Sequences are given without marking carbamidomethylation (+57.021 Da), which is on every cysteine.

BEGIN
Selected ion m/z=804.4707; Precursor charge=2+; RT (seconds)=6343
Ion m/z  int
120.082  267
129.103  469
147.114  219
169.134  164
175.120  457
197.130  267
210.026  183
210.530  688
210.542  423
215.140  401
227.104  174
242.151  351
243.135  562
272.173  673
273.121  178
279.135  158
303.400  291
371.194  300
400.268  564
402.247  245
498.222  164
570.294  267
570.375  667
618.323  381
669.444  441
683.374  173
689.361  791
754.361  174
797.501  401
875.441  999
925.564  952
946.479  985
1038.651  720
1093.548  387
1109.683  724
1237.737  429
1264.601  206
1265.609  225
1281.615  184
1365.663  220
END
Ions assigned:
175.120 y1 +R
272.173 y2 +P
400.268 y3 +K
570.375 y5 +GI
669.444 y6 +V
797.501 y7 +Q
925.564 y8 +Q
1038.651 y9 +I
1109.683 y10 +A
1237.737 y11 +Q
242.151 b3 +GAL
371.194 b4 +E
570.294 b6 +QA
683.374 b7 +I
215.140 LE-CO internal
243.135 LE internal
Peptide call: GALEQAIQQVGIKPR (prob. 99%)
Mods: none
Formula: C70H122N22O21
Calculated mass: 1606.9155 Da
Bond coverage: 11 of 14
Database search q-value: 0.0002
Source protein: von Willebrand factor A domain-containing protein 8 (c12.2, M9PHH0)
Order not fixed by the main ion series: G1-L3, G11-I12

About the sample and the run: Sample origin: Drosophila melanogaster. Proteins were digested with trypsin. Fragmentation mode: HCD.